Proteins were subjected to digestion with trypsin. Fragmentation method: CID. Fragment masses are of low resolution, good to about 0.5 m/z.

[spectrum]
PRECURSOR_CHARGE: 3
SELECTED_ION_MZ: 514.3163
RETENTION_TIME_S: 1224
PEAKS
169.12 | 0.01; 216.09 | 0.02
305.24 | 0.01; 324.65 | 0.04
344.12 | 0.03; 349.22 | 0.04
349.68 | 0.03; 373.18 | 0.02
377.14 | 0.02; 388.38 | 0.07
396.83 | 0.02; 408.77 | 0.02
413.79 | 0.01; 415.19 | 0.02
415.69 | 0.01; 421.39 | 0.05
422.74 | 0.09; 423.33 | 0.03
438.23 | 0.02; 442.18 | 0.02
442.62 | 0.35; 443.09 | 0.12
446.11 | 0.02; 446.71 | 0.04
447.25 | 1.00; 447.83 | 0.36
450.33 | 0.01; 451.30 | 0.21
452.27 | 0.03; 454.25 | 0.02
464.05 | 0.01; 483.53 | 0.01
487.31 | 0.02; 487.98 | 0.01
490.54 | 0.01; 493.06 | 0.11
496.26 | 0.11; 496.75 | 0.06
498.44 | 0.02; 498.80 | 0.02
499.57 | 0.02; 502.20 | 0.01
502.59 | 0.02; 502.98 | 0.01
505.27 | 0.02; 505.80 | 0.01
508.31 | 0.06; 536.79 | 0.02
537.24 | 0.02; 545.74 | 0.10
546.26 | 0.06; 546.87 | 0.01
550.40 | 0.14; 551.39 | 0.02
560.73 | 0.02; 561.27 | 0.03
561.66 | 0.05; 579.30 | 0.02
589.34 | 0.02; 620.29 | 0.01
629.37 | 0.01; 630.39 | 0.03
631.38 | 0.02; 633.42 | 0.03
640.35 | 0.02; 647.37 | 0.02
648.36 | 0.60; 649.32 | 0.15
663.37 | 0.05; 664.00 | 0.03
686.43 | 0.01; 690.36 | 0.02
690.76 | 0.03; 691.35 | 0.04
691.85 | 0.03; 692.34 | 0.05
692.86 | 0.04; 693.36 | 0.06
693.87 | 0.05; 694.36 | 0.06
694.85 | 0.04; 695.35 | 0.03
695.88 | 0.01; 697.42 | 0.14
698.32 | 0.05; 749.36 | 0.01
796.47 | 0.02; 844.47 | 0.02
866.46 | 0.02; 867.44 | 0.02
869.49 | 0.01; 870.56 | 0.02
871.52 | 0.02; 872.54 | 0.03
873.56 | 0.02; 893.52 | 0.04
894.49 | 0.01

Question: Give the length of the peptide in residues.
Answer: The peptide is 8 residues long.

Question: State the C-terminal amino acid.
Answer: Lysine (K)

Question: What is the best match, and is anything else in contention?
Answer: SQK[TMTpro]PVM[Oxidation]VK[TMTpro]
Conf.: 99%

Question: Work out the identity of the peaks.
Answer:
ion	m/z
b5^2	422.74
y6^3	442.62
y5^2	447.25
y1	451.30
y1 M+1	452.27
b6^2	496.26
b7^2	545.74
y2	550.40
y2 M+1	551.39
b3-H2O	630.39
b3	648.36
b3 M+1	649.32
y6^2	663.37
y3	697.42
y3 M+1	698.32
y5	893.52
y5 M+1	894.49

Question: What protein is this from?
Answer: Large ribosomal subunit protein eL28 (RPL28, P46779), residues 120 to 127.

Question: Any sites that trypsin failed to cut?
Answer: None present.

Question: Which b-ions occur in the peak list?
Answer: b3, b5, b6 and b7.